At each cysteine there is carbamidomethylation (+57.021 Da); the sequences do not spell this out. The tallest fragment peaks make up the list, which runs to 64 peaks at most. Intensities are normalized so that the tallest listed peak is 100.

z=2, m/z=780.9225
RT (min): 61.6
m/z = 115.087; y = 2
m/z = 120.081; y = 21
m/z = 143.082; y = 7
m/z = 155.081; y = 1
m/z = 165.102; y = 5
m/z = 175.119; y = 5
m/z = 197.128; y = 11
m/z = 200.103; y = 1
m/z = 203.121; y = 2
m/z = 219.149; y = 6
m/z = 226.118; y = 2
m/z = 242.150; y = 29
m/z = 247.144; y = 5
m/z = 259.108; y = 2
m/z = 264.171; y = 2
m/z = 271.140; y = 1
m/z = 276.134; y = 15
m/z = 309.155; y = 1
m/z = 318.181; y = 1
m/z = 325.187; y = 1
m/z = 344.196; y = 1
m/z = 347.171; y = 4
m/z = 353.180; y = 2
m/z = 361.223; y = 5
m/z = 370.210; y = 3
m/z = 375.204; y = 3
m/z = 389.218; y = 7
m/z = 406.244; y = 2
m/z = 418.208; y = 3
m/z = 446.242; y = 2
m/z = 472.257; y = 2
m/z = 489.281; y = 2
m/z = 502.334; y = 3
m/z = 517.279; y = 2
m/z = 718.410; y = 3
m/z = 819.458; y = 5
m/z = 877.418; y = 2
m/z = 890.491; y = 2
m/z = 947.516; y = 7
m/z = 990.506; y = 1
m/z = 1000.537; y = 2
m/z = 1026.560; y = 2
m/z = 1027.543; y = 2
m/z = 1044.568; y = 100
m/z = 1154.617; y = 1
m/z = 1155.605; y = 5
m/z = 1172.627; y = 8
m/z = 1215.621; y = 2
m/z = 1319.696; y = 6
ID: AAVFQPGATSETLIR
Probability correct: 99%
Modifications: none
Elemental formula: C69H113N19O22
Calculated monoisotopic mass: 1559.8308 Da
Bonds covered: 10 of 14
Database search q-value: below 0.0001
Observed mass: 1559.830 Da
Stretches of unproven order: S10-E11, T12-I14
Marked peaks: 175.119 y1, 502.334 y4, 718.410 y6, 819.458 y7, 890.491 y8, 947.516 y9, 1044.568 y10, 1172.627 y11, 1319.696 y12, 143.082 b2, 242.150 b3, 389.218 b4, 517.279 b5, 1026.560 y10-H2O, 1027.543 y10-NH3, 1154.617 y11-H2O, 1155.605 y11-NH3, 115.087 a2, 361.223 a4, 489.281 a5, 155.081 int. PG, 219.149 int. VF-CO, 226.118 int. QP, 247.144 int. VF, 276.134 int. FQ, 318.181 int. AVF, 375.204 int. VFQ, 446.242 int. AVFQ, 472.257 int. VFQP, 120.081 immonium F

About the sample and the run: Biological source: Microbacterium sp. Conditions of this sample: strain: HG3. Proteolysis: trypsin. Spectra from Q Exactive HF.